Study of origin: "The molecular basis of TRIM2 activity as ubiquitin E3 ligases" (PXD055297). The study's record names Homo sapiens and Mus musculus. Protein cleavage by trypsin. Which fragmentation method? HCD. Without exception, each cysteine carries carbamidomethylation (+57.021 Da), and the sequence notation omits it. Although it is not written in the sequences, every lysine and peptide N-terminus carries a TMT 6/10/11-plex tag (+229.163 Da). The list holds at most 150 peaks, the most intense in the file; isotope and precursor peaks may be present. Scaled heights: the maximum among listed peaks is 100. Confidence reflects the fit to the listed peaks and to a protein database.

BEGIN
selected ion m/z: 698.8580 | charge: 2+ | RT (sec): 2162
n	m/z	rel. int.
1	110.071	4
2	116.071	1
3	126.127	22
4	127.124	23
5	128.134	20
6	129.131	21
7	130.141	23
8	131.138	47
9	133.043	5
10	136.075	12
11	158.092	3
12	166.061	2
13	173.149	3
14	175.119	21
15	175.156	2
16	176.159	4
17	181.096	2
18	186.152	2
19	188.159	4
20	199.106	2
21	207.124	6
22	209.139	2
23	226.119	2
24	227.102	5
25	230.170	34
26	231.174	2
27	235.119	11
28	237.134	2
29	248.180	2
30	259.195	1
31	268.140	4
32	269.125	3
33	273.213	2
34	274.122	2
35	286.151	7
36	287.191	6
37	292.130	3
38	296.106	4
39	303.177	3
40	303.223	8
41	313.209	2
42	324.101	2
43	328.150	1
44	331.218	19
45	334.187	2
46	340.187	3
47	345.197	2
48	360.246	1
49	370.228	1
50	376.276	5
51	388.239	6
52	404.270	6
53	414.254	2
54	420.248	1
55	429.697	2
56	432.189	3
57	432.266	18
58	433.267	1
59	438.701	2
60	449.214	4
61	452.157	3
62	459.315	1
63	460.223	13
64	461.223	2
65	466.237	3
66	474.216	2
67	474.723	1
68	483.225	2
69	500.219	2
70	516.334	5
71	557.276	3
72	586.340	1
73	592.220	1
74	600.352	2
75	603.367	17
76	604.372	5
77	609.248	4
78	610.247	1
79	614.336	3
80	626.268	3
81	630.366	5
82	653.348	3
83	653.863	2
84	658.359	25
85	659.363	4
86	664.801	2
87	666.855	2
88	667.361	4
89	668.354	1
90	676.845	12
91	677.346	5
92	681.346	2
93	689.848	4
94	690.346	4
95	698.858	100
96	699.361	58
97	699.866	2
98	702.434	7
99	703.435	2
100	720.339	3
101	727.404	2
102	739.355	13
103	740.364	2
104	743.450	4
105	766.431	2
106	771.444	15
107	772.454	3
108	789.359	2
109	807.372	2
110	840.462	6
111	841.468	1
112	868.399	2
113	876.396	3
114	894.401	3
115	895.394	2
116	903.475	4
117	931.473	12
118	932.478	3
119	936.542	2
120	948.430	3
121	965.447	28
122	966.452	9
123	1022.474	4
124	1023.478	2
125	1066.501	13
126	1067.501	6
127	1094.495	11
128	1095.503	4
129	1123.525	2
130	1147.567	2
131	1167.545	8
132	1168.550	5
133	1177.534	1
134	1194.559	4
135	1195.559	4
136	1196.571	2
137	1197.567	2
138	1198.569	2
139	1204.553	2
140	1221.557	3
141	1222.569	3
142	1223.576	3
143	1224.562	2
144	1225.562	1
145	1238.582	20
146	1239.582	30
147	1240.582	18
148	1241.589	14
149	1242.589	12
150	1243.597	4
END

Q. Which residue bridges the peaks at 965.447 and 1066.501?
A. They sit 101.054 apart, and that matches threonine (T) (residue mass 101.048).

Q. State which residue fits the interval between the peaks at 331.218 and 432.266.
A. Measured gap 101.048 versus residue mass 101.048: a match to threonine (T).

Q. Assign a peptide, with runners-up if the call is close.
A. TTPEICYQR
P(correct): 99%

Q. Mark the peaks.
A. 126.127 -> reporter, 127.124 -> reporter, 128.134 -> reporter, 129.131 -> reporter, 130.141 -> reporter, 131.138 -> reporter, 133.043 -> immonium C(cam), 136.075 -> immonium Y, 158.092 -> y1-NH3, 175.119 -> y1, 230.170 -> whole tag, 231.174 -> whole tag M+1, 286.151 -> y2-NH3, 303.177 -> y2, 303.223 -> a1, 328.150 -> int TPE, 331.218 -> b1, 340.187 -> int PEI, 404.270 -> a2, 414.254 -> b2-H2O, 432.266 -> b2, 433.267 -> b2 M+1, 449.214 -> y3-NH3, 452.157 -> int CYQ, 466.237 -> y3, 483.225 -> y7^2, 500.219 -> int PEIC, 609.248 -> y4-NH3, 610.247 -> y4-NH3 M+1, 626.268 -> y4, 630.366 -> a4, 658.359 -> b4, 659.363 -> b4 M+1, 689.848 -> precursor-H2O^2, 690.346 -> precursor-H2O^2 M+1, 698.858 -> precursor^2, 699.361 -> precursor^2 M+1, 699.866 -> precursor^2 M+2, 739.355 -> y5, 740.364 -> y5 M+1, 743.450 -> a5, 771.444 -> b5, 868.399 -> y6, 903.475 -> a6, 931.473 -> b6, 932.478 -> b6 M+1, 948.430 -> y7-NH3, 965.447 -> y7, 966.452 -> y7 M+1, 1066.501 -> y8, 1067.501 -> y8 M+1

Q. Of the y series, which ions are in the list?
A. y1, y2, y3, y4, y5, y6, y7 and y8.

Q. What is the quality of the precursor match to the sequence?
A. Taking 698.8582 as the calculated m/z, the error equals -0.4 ppm.

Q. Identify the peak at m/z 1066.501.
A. That's y8 at m/z 1066.501, in other words the last 8 residues (TPEICYQR), charge 1+.

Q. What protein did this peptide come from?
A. Thymidine kinase 2, mitochondrial (Tk2, Q9R088, Mus musculus), residues 189 to 197.